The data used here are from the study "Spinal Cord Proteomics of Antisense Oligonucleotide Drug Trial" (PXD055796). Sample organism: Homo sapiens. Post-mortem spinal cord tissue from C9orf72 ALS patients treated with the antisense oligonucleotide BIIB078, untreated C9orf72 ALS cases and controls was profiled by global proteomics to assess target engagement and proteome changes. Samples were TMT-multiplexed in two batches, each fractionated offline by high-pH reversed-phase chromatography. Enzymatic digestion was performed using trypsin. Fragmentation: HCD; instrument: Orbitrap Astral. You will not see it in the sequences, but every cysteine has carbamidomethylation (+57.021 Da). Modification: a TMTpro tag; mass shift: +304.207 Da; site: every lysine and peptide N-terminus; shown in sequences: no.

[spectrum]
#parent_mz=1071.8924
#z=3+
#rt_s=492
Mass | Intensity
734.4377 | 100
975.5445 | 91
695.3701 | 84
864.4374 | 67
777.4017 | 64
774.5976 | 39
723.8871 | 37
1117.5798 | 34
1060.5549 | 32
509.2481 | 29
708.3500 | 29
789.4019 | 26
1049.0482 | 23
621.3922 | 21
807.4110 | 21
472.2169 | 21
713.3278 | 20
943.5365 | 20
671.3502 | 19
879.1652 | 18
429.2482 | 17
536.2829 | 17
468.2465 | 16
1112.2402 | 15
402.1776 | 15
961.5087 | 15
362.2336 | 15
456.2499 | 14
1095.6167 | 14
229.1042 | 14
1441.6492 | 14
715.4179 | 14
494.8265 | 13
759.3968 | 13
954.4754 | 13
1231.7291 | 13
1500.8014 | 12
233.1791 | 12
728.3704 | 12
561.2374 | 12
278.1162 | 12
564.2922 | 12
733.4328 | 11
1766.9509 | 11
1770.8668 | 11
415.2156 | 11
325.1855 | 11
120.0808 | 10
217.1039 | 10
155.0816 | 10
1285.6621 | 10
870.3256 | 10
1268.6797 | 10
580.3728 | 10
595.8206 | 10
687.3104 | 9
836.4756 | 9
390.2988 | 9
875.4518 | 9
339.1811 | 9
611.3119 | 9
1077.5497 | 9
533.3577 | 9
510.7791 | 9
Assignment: GSDGSVGPVGPAGPIGSAGPP[+15.9949]GFP[+15.9949]GAP[+15.9949]GP[+15.9949]K
How sure: leaning
Lower-ranked matches: none close
Neutral mass: 3212.655 Da
Ion assignments: 621.3922 = y3, 734.4377 = y4, 975.5445 = y7, 695.3701 = y11++, 723.8871 = y12++, 759.3968 = y13++, 1049.0482 = y20++, 1077.5497 = y21++, 362.2336 = b1, 564.2922 = b3, 708.3500 = b5, 807.4110 = b6, 864.4374 = b7, 961.5087 = b8, 1060.5549 = b9, 1117.5798 = b10, 1285.6621 = b12, 789.4019 = b6-H2O, 155.0816 = int. GP, 325.1855 = int. VGPA, 120.0808 = imm(F)